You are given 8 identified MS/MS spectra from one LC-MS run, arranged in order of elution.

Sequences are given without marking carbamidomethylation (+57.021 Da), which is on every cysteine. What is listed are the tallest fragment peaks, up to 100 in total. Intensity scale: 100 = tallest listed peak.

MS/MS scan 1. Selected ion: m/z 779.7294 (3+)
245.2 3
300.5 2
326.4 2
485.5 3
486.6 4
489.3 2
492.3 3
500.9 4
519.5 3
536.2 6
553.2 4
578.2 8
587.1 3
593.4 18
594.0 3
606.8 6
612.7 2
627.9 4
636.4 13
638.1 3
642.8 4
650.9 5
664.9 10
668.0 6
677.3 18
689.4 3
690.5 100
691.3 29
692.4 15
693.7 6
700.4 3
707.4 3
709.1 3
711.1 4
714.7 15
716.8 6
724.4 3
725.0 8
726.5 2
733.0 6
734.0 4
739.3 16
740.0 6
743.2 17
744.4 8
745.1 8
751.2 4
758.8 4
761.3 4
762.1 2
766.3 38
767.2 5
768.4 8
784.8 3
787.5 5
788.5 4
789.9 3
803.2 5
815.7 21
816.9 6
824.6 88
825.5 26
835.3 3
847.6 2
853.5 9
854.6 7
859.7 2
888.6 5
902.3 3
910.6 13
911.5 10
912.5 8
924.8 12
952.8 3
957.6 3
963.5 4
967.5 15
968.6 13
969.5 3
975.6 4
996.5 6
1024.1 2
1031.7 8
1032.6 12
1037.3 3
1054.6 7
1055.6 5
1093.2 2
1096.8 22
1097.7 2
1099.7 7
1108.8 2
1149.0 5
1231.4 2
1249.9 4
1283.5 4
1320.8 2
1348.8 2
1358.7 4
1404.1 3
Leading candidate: WKDEAAVTVVLASGGYPGPYEK
Match probability: 99%
Modified residues: none
Protein's organism: Eubacterium limosum
Residues whose order the peaks leave open: W1-V10, L11-A12, G18-Y20, E21-K22
Matched peaks:
  593.4 y5
  690.5 y6
  691.3 y6 iso1
  714.7 b14++
  743.2 b15++
  815.7 b16-H2O++
  824.6 b16++
  853.5 y7
  910.6 y8
  967.5 y9
  1031.7 b20++
  1054.6 y10
  1055.6 y10 iso1
  1099.7 b10

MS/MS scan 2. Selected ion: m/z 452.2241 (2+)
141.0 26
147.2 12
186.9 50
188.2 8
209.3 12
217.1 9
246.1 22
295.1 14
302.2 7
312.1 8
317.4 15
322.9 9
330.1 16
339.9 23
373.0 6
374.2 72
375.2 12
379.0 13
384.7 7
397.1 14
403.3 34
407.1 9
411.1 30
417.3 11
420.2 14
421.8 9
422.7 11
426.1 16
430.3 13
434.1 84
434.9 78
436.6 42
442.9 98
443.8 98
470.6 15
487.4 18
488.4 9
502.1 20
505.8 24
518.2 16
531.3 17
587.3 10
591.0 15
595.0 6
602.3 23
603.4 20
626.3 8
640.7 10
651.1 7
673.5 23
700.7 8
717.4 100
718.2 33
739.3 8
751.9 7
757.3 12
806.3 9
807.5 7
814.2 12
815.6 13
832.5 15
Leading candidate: ADDDLGAVK
Match probability: 99%
Modified residues: none
Residues whose order the peaks leave open: none
Matched peaks:
  147.2 y1
  186.9 b2
  246.1 y2
  302.2 b3
  374.2 y4
  375.2 y4 iso1
  442.9 p-H2O++
  487.4 y5
  587.3 b6
  602.3 y6
  717.4 y7
  718.2 y7 iso1
  739.3 b8-H2O
  757.3 b8
  832.5 y8

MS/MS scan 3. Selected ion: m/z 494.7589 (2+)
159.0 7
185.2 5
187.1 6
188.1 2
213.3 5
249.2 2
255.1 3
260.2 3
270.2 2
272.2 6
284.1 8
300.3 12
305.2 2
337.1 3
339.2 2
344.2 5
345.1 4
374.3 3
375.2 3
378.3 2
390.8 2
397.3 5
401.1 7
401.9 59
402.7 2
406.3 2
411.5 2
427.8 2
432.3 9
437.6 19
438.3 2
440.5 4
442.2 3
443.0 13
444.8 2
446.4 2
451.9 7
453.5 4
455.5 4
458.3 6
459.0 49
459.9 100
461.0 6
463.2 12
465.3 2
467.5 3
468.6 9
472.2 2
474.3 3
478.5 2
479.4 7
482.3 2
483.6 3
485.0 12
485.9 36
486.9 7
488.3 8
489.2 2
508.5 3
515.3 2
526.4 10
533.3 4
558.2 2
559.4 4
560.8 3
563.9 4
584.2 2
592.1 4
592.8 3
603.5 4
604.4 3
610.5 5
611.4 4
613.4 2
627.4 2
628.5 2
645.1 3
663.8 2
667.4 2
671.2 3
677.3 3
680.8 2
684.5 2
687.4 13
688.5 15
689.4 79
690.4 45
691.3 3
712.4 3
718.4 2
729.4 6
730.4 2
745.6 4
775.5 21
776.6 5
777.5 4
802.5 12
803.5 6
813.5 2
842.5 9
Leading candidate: DAIYEHLK
Match probability: 99%
Modified residues: none
Protein's organism: Eubacterium limosum
Residues whose order the peaks leave open: none
Matched peaks:
  187.1 b2
  260.2 y2
  272.2 a3
  300.3 b3
  397.3 y3
  401.9 y6++
  437.6 y7++
  463.2 b4
  485.9 p-H2O++
  526.4 y4
  689.4 y5
  690.4 y5 iso1
  729.4 b6
  730.4 b6 iso1
  802.5 y6
  803.5 y6 iso1
  842.5 b7

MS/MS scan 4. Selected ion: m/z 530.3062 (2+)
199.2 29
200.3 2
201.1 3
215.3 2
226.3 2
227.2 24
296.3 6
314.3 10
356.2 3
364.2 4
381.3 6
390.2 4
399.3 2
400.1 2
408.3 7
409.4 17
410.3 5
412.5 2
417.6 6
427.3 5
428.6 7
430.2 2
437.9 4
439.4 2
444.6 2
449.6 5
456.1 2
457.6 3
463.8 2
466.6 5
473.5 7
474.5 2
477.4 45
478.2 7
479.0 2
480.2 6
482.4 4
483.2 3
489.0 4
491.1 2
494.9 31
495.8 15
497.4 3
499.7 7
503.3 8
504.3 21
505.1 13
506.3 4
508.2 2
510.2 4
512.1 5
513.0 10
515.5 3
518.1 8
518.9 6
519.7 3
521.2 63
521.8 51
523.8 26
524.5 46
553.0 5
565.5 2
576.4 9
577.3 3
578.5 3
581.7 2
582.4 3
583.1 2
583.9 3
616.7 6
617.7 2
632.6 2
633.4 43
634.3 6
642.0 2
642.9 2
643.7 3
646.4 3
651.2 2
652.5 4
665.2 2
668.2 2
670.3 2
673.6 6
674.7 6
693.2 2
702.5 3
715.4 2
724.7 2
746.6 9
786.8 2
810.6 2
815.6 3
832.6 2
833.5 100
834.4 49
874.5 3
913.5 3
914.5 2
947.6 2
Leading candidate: ILSIGSVQDK
Match probability: 99%
Modified residues: none
Protein's organism: Eubacterium limosum
Residues whose order the peaks leave open: S6-V7, Q8-D9
Matched peaks:
  199.2 a2
  227.2 b2
  296.3 b3-H2O
  314.3 b3
  390.2 y3
  409.4 b4-H2O
  410.3 b4-H2O iso1
  427.3 b4
  521.2 p-H2O++
  576.4 y5
  577.3 y5 iso1
  633.4 y6
  634.3 y6 iso1
  652.5 b7-H2O
  746.6 y7
  815.6 y8-H2O
  833.5 y8
  834.4 y8 iso1
  913.5 b9
  914.5 b9 iso1

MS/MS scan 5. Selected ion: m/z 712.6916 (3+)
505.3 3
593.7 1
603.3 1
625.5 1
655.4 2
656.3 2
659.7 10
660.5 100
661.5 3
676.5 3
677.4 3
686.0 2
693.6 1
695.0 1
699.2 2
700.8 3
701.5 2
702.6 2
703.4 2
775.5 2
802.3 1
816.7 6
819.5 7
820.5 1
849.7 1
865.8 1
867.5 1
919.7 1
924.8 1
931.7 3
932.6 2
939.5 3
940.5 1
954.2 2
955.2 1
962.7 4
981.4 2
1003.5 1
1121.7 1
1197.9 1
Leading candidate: VISAVEM[+15.9949]ASVSNISNLTNDR
Match probability: 90%
Modified residues: oxidation on M7
Residues whose order the peaks leave open: V1-I2, S3-A8, S9-I13, S14-L16, T17-R20
Matched peaks:
  505.3 y4
  659.7 b13++
  660.5 y12++
  816.7 b16++
  819.5 y7
  820.5 y7 iso1
  962.7 y18++

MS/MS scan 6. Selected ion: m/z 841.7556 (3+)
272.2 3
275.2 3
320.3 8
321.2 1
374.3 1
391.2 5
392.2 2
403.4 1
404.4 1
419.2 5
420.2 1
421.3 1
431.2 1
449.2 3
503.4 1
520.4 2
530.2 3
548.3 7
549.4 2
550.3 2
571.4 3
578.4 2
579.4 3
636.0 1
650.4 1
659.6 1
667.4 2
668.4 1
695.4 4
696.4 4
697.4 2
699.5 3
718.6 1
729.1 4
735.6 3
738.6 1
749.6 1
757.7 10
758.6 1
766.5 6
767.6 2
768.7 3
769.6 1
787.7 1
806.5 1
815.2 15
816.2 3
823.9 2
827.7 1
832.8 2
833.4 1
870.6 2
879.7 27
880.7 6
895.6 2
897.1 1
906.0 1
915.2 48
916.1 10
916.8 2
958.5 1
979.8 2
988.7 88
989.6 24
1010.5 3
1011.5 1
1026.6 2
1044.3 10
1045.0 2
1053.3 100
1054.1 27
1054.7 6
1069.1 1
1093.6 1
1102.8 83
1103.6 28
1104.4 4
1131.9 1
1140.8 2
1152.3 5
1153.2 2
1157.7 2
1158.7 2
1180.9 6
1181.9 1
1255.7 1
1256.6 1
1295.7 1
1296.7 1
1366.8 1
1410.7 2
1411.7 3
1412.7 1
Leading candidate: YGVVEFAEDGSVISIEEKPTEPK
Match probability: 99%
Modified residues: none
Protein's organism: Eubacterium limosum
Residues whose order the peaks leave open: Y1-G2, S11-I13, S14-E17, P19-K23
Matched peaks:
  320.3 b3
  391.2 a4
  419.2 b4
  420.2 b4 iso1
  520.4 a5
  530.2 b5-H2O
  548.3 b5
  549.4 b5 iso1
  571.4 y5
  579.4 y10++
  667.4 a6
  695.4 b6
  699.5 y6
  729.1 y13++
  735.6 y20+++
  757.7 y14++
  766.5 b7
  767.6 b7 iso1
  768.7 y21+++
  815.2 y15++
  879.7 y16++
  915.2 y17++
  988.7 y18++
  1010.5 b9
  1011.5 b9 iso1
  1044.3 y19-H2O++
  1053.3 y19++
  1102.8 y20++
  1152.3 y21++

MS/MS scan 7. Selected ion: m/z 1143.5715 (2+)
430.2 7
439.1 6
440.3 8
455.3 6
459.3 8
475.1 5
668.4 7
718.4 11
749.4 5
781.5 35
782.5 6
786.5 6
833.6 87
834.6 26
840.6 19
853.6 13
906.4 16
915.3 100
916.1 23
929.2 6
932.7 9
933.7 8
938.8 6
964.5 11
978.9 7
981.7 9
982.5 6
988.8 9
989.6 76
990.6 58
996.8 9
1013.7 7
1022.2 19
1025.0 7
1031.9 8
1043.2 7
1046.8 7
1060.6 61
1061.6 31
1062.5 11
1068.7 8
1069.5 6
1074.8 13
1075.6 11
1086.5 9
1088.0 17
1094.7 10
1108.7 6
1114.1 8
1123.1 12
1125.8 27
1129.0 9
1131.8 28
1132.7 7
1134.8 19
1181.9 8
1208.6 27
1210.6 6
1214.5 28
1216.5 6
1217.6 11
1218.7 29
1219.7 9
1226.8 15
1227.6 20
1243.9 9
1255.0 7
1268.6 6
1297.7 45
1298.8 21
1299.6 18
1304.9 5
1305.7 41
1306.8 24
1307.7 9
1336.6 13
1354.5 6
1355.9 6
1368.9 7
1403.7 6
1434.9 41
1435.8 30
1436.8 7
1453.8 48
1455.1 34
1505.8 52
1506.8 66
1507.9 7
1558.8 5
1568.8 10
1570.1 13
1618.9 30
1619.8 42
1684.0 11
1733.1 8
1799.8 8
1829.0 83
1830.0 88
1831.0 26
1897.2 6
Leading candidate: DEGGVPIIAESSAAGVDTEEVIK
Match probability: 99%
Modified residues: none
Residues whose order the peaks leave open: D1-V5, P6-I7, S12-A13, T18-K23
Matched peaks:
  430.2 a5
  440.3 b5-H2O
  668.4 b7
  718.4 y6
  781.5 b8
  782.5 b8 iso1
  833.6 y7
  915.3 y18++
  932.7 y8
  964.5 y19++ or b10-NH3
  981.7 b10
  982.5 b10 iso1
  989.6 y9
  990.6 y9 iso1
  1060.6 y10
  1061.6 y10 iso1
  1068.7 b11
  1134.8 p-H2O++
  1208.6 b13-H2O
  1218.7 y12
  1219.7 y12 iso1
  1297.7 b14
  1298.8 b14 iso1
  1305.7 y13
  1306.8 y13 iso1
  1336.6 b15-H2O
  1434.9 y14
  1453.8 b16
  1505.8 y15
  1568.8 b17
  1618.9 y16
  1829.0 y18
  1830.0 y18 iso1

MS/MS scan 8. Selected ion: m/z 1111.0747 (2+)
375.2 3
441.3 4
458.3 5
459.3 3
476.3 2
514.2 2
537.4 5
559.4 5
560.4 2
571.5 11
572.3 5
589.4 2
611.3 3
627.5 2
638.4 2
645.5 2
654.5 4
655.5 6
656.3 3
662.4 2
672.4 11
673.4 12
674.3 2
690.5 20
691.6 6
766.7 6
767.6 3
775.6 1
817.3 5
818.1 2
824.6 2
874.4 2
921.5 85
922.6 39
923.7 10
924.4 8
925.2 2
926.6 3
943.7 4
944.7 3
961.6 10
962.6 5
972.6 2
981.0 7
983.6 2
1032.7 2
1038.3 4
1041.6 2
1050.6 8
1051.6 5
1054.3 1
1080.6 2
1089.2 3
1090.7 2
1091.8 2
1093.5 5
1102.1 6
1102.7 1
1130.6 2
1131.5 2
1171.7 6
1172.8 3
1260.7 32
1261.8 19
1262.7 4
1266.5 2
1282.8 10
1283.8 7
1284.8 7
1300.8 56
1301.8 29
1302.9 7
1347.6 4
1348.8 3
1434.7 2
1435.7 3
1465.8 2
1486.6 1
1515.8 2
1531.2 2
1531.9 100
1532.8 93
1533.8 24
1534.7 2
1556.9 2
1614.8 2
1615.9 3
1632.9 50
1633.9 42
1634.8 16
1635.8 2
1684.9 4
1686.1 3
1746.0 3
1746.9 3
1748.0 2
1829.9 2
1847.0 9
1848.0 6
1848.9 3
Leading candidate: NFITITPSSPLEPGTEYQVK
Match probability: 99%
Modified residues: none
Residues whose order the peaks leave open: N1-I3, P10-L11, P13-E16, Q18-K20
Matched peaks:
  375.2 b3
  458.3 b4-H2O
  476.3 b4
  537.4 y4
  571.5 b5-H2O
  589.4 b5
  662.4 a6
  672.4 b6-H2O
  673.4 b6-NH3
  674.3 b6-NH3 iso1
  690.5 b6
  691.6 b6 iso1
  766.7 y14++
  874.4 b8
  921.5 y8
  922.6 y8 iso1
  924.4 y17++
  943.7 b9-H2O
  961.6 b9
  962.6 b9 iso1
  1041.6 b10-NH3
  1050.6 y9
  1051.6 y9 iso1
  1171.7 b11
  1172.8 b11 iso1
  1260.7 y11
  1261.8 y11 iso1
  1282.8 b12-H2O
  1300.8 b12
  1301.8 b12 iso1
  1434.7 y13
  1531.9 y14
  1532.8 y14 iso1
  1615.9 y15-NH3
  1632.9 y15
  1633.9 y15 iso1
  1684.9 b16
  1686.1 b16 iso1
  1746.0 y16
  1746.9 y16 iso1
  1847.0 y17
  1848.0 b17
  1848.9 b17 iso1

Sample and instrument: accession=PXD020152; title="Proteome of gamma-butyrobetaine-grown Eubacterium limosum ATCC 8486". Sample organism: Eubacterium limosum. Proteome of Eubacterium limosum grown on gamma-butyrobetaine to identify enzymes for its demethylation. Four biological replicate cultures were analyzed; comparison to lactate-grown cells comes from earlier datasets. Conditions of this sample: strain: ATCC 8486; genome: CP019962.1; material: cells; treatment: gamma-butyrobetaine as growth substrate; dose: 50 mM; medium: defined anaerobic low salt medium. Proteolysis: trypsin. Data acquired on Orbitrap Fusion. Fragment masses are of low resolution, good to about 0.5 m/z.